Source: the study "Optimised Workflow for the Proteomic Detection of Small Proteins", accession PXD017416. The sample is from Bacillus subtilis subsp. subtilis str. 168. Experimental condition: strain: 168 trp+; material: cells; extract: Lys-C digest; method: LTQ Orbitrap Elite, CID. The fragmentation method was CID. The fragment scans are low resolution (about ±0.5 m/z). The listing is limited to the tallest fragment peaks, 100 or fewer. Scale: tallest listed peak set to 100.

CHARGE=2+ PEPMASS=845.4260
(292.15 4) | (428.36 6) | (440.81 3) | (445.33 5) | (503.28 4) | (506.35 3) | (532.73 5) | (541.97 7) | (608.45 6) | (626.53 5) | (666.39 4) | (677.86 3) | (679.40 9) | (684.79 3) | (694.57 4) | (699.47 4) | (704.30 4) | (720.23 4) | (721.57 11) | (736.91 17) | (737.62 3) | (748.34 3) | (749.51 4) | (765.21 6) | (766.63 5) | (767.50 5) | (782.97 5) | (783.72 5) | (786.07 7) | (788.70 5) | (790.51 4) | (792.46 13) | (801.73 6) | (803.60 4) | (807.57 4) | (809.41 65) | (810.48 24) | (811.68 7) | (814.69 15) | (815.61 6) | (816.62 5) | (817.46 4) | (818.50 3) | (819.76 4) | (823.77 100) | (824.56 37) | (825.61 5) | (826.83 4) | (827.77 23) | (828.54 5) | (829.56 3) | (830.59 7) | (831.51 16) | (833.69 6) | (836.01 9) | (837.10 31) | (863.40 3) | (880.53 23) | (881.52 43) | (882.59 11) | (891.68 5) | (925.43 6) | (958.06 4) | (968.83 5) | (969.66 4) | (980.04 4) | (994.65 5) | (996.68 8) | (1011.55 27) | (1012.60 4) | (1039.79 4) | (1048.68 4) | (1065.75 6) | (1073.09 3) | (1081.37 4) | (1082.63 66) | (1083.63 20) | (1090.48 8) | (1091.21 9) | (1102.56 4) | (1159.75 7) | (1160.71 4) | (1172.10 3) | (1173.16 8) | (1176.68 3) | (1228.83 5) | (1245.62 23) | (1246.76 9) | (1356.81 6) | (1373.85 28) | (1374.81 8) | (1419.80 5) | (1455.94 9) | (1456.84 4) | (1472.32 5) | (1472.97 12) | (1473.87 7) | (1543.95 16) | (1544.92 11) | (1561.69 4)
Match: [Carbamyl]-ARFIYDAMAYQVAK - likely, 80%
Assigned peaks: 428.36 y4-NH3, 445.33 y4, 503.28 a4, 608.45 y5, 666.39 a5, 679.40 y6, 694.57 b5, 736.91 b12(2+), 792.46 b6-NH3, 809.41 b6, 810.48 y7, 880.53 b7, 881.52 y8, 882.59 y8+i, 996.68 y9, 1011.55 b8, 1012.60 b8+i, 1082.63 b9, 1083.63 b9+i, 1159.75 y10, 1160.71 y10+i, 1245.62 b10, 1246.76 b10+i, 1419.80 y12, 1543.95 b13, 1544.92 b13+i